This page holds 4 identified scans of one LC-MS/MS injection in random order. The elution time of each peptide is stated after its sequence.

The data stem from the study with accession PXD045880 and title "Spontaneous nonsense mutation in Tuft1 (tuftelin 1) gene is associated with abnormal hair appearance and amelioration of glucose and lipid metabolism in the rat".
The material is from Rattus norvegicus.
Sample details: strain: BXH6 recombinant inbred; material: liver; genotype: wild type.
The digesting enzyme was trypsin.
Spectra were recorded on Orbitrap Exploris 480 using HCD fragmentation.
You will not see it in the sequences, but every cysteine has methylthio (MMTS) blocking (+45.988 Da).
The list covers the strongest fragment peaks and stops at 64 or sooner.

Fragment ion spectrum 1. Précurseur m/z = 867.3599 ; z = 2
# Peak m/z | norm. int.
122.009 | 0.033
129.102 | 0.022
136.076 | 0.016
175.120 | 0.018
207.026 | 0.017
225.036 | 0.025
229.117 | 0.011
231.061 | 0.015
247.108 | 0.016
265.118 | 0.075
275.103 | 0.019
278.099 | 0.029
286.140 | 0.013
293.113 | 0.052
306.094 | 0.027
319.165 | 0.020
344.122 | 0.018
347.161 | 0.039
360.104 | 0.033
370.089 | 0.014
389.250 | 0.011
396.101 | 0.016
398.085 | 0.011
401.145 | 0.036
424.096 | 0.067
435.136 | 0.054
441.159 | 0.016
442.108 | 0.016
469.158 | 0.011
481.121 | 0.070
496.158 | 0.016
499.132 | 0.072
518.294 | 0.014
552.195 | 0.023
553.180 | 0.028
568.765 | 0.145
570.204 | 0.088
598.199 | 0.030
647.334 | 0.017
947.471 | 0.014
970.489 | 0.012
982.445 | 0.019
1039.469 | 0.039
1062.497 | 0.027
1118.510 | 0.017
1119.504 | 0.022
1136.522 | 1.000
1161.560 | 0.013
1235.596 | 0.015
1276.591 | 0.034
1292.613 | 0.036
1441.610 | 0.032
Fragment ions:
175.120 → y1 +R
389.250 → y3 +LT
518.294 → y4 +E
647.334 → y5 +E
982.445 → y8 +DGY
1039.469 → y9 +G
1136.522 → y10 +P
568.765 → y10^2
1235.596 → y11 +V
1292.613 → y12 +G
1441.610 → y13 +C
293.113 → b2 +EY
442.108 → b3 +C
499.132 → b4 +G
598.199 → b5 +V
1118.510 → y10-H2O
1119.504 → y10-NH3
275.103 → b2-H2O
424.096 → b3-H2O
481.121 → b4-H2O
265.118 → a2
570.204 → a5
207.026 → int CG
306.094 → int CGV
370.089 → int YCG
469.158 → int YCGV
136.076 → Imm-Y
Likeliest peptide: EYCGVPGDGYEELTR
Confidence in the match: 99%
Lower-ranked matches: nothing close
Another precursor seems to contribute: DDEVDVDGTVEEDLGK, 2+, precursor 867.87. Ions: b2 231.061, b3 360.104, y9 947.471, y10 1062.497, y11 1161.560, y12 1276.591
Recorded at 81.6 min

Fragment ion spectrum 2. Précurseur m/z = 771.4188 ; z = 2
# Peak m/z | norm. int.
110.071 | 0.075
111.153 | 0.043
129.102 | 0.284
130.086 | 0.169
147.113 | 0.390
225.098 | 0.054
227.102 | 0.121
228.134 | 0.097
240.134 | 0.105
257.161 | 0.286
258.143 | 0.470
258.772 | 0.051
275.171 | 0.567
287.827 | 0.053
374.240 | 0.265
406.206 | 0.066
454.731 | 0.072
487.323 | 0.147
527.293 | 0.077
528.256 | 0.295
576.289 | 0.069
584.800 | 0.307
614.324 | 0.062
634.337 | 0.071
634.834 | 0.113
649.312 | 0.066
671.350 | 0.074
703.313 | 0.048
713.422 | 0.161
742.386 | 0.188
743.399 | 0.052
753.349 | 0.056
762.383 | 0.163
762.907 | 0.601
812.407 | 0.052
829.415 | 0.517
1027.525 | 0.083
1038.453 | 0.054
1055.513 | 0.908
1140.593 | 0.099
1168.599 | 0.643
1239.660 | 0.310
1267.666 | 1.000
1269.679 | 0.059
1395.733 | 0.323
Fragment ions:
147.113 → y1 +K
275.171 → y2 +Q
374.240 → y3 +V
487.323 → y4 +L
713.422 → y6 +PE
527.293 → b4
614.324 → b5 +S
742.386 → b6 +Q
829.415 → b7 +S
1055.513 → b9 +PE
528.256 → b9^2
1168.599 → b10 +L
584.800 → b10^2
1267.666 → b11 +V
634.337 → b11^2
1395.733 → b12 +Q
129.102 → y1-H2O
130.086 → y1-NH3
257.161 → y2-H2O
258.143 → y2-NH3
406.206 → b7-H2O^2
454.731 → b8-H2O^2
576.289 → b10-NH3^2
762.907 → precursor-NH3^2
227.102 → int PE
228.134 → int VQ
Likeliest peptide: RLQESQSPELVQK
Confidence in the match: 99%
Lower-ranked matches: nothing close
Recorded at 29.4 min

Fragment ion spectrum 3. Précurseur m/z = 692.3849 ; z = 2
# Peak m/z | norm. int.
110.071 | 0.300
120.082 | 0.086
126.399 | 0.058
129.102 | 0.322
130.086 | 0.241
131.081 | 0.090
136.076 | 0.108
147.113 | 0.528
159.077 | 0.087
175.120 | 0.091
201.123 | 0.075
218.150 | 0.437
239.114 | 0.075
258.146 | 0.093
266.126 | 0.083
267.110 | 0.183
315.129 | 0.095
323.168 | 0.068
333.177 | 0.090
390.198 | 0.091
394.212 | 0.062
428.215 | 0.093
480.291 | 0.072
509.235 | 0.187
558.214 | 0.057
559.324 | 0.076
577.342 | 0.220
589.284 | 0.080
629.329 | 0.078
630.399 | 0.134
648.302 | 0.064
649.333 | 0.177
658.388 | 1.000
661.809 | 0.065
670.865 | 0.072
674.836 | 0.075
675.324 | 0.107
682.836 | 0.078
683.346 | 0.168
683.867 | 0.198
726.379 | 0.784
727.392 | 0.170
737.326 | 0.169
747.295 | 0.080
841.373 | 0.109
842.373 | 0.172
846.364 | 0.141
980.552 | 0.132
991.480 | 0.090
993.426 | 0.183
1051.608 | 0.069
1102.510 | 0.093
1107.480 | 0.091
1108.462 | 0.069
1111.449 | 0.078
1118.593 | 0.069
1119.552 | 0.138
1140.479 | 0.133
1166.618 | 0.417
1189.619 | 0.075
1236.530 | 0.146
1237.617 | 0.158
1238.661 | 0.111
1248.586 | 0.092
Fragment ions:
147.113 → y1 +K
218.150 → y2 +A
333.177 → y3 +D
629.329 → y6 +PQA
726.379 → y7 +P
559.324 → b5
658.388 → b6 +V
980.552 → b9 +PPQ
1166.618 → b11 +AD
129.102 → y1-H2O
130.086 → y1-NH3
201.123 → y2-NH3
683.867 → precursor-NH3^2
315.129 → int QAD
394.212 → int PPQA
509.235 → int PPQAD
Likeliest peptide: RTLSTVPPQADAK
Confidence in the match: 99%
Lower-ranked matches: nothing close
Recorded at 27.8 min

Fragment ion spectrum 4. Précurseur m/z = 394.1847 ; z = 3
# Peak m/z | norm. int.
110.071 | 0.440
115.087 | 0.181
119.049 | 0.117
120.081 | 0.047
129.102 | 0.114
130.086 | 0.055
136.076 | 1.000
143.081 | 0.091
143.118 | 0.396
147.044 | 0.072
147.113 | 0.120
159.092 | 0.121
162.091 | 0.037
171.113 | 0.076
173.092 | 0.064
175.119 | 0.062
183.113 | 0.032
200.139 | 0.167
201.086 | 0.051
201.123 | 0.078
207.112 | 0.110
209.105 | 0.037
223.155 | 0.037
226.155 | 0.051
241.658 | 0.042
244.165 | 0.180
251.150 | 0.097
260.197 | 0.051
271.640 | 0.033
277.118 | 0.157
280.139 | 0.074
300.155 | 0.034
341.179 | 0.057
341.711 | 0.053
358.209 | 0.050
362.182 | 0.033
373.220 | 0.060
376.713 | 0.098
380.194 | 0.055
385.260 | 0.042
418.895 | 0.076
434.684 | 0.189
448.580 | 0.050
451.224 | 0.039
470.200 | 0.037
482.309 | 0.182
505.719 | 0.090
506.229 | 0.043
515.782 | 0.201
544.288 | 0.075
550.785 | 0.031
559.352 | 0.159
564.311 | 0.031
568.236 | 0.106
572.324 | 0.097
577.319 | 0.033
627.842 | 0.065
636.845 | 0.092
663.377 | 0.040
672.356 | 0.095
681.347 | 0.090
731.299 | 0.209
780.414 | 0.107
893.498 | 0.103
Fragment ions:
175.119 → y1 +R
568.236 → y4 +CFP
731.299 → y5 +Y
434.684 → y6^2 +H
470.200 → y7^2 +A
505.719 → y8^2 +A
171.113 → b2 +GL
143.118 → a2
280.139 → int AAH
110.071 → Imm-H
120.081 → Imm-F
136.076 → Imm-Y
Likeliest peptide: GLAAHYCFPR
Confidence in the match: 99%
Lower-ranked matches: nothing close
Recorded at 54.7 min